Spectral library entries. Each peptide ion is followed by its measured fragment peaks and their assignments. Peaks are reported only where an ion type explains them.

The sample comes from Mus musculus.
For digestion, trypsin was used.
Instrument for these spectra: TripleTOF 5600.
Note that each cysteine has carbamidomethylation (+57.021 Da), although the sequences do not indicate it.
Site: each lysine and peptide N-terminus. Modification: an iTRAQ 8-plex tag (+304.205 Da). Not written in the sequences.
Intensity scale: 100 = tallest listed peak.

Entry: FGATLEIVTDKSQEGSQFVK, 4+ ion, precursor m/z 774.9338
(216.099, 10) <int. SQ>
(305.208, 19) <cleaved tag>
(451.312, 66) <y1+>
(452.276, 25) <b1+>
(509.304, 18) <b2+>
(550.382, 24) <y2+>
(552.339, 14) <a3+>
(580.336, 26) <b3+>
(663.372, 37) <b4-H2O+>
(681.377, 30) <b4+>
(697.453, 18) <y3+>
(777.439, 6) <int. KSQE>
(794.467, 24) <b5+>
(808.480, 6) <y4-NH3+>
(895.515, 7) <y5-NH3+>
(923.501, 100) <b6+>
(969.580, 5) <y6+>
(1036.596, 25) <b7+>
(1135.642, 9) <b8+>
(1351.761, 6) <b10+>
How sure: 0.99

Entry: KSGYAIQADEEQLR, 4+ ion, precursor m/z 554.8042
(136.074, 58) <immonium Y>
(158.095, 28) <y1-NH3+>
(175.119, 100) <y1+>
(288.203, 20) <y2+>
(369.253, 40) <b1++>
(416.262, 30) <y3+>
(545.300, 25) <y4+>
(674.339, 45) <y5+>
(737.525, 23) <b1+>
(789.384, 24) <y6+>
(860.403, 93) <y7+>
(881.561, 55) <b3+>
(971.460, 23) <y8-NH3+>
(1016.633, 64) <a4+>
(1044.615, 75) <b4+>
(1087.670, 37) <a5+>
(1115.671, 85) <b5+>
(1228.746, 24) <b6+>
How sure: 0.99

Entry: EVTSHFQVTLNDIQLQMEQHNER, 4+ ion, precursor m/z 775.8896
(110.070, 100) <immonium H>
(175.116, 41) <y1+>
(304.159, 21) <y2+>
(305.213, 30) <cleaved tag>
(326.147, 26) <int. TSH>
(418.209, 38) <y3+>
(420.727, 26) <b5-H2O++>
(434.257, 76) <b1+>
(444.212, 23) <int. TLND>
(503.274, 35) <b6++>
(533.316, 50) <b2+>
(634.369, 35) <b3+>
(683.325, 77) <y5+>
(703.396, 52) <b4-H2O+>
(721.401, 67) <b4+>
(812.366, 50) <y6+>
(838.432, 50) <b12++>
(840.455, 25) <b5-H2O+>
(858.462, 58) <b5+>
(943.393, 61) <y7+>
(1005.524, 32) <b6+>
(1053.444, 21) <y8-H2O+>
(1054.442, 53) <y8-NH3+>
(1071.474, 35) <y8+>
(1133.587, 92) <b7+>
(1232.668, 38) <b8+>
(1295.593, 29) <y10-NH3+>
(1312.611, 32) <y10+>
(1315.695, 67) <b9-H2O+>
How sure: 0.99